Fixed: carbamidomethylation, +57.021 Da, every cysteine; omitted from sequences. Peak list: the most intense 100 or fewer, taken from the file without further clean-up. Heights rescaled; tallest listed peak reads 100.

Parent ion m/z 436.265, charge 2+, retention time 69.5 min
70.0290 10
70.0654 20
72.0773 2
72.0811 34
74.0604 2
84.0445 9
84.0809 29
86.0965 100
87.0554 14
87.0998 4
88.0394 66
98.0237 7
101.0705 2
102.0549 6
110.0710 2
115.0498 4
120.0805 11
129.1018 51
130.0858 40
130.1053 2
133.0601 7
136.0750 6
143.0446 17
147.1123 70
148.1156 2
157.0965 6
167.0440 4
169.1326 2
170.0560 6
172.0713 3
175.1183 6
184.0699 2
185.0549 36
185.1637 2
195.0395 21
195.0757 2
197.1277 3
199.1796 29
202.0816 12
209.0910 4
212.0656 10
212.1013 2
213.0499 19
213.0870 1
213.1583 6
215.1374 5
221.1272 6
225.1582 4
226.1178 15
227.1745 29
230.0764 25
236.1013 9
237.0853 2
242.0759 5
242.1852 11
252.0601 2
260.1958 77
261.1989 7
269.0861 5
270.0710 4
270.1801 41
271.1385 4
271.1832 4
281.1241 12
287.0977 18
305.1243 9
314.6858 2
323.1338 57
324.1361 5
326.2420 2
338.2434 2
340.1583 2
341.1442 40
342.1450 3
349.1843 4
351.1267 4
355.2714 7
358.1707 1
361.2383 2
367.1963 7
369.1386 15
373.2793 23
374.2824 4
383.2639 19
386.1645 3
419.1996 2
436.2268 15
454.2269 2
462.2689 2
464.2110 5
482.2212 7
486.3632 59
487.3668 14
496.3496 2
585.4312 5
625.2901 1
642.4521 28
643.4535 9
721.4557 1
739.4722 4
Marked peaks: 147.1123 is y1 +K, 260.1958 is y2 +I, 373.2793 is y3 +I, 486.3632 is y4 +L, 585.4312 is y5 +V, 642.4521 is y6 +G, 230.0764 is b2 +DN, 287.0977 is b3 +G, 386.1645 is b4 +V, 129.1018 is y1-H2O, 130.0858 is y1-NH3, 242.1852 is y2-H2O, 355.2714 is y3-H2O, 739.4722 is y7-NH3, 212.0656 is b2-H2O, 213.0499 is b2-NH3, 269.0861 is b3-H2O, 270.0710 is b3-NH3, 369.1386 is b4-NH3, 482.2212 is b5-NH3, 88.0394 is a1, 202.0816 is a2, 358.1707 is a4, 157.0965 is int GV, 172.0713 is int NG, 185.1637 is int VL-CO, 199.1796 is int LI-CO, 213.1583 is int VL, 227.1745 is int LI, 270.1801 is int GVL, 271.1385 is int NGV, 326.2420 is int VLI, 383.2639 is int GVLI, 72.0811 is immonium V, 84.0809 is immonium K-NH3, 86.0965 is immonium L/I, 87.0554 is immonium N, 87.0998 is immonium L/I isotope, 130.1053 is y1-H2O isotope, 148.1156 is y1 isotope, 261.1989 is y2 isotope, 271.1832 is int GVL isotope, 374.2824 is y3 isotope, 487.3668 is y4 isotope, 643.4535 is y6 isotope
Candidates:
#1 DNGVLIIK - 0.99
Modifications: none
Calculated mass: 870.5175 Da
Matched intensity: 69%
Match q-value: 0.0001
Source protein: NCAM (MEDL_9544, A0A8S3QLI7)
Observed mass: 870.515 Da
Order not shown by the fragments: D1-N2

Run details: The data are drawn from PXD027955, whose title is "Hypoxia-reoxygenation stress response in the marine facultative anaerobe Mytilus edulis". The analysed material came from Mytilus edulis. Recorded for this sample: material: digestive gland mitochondria; extract: phosphoprotein enrichment; treatment: hypoxia-reoxygenation (10 min anoxia, 15 min reoxygenation). Digestion was done with trypsin. Instrument = Q Exactive.